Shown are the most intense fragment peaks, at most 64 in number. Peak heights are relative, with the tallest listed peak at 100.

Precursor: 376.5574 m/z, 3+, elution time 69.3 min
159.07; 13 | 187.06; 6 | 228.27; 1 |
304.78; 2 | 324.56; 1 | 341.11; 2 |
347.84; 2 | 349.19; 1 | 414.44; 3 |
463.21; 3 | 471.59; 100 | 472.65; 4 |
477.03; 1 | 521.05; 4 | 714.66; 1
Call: SVNIH[+57.0215]LLFK
Conf.: 0.85
Other contenders: something unlisted, 0.15
Molecular formula: C53H86N14O13 | Intensity explained: 89% | From protein: Ovalbumin-related protein X (SERPINB14C) (OVALX, A0A8V0YAS0) | Position in protein: 136-144 | Order taken from the database: N3-I4, L6-K9
Marked peaks: 159.07 -> a2, 187.06 -> b2, 304.78 -> b5^2+, 347.84 -> y8^3+, 471.59 -> y7^2+, 521.05 -> y8^2+, 714.66 -> y5

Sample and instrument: Sample organism: Gallus gallus. The sample: strain: Lohmann Tradition laying hens; material: egg vitelline membrane; time: 28 days storage; treatment: storage at 20 °C. The digest was prepared with trypsin. Instrument = LTQ Orbitrap Velos. Low-resolution MS/MS; allow 0.5 m/z on fragment masses.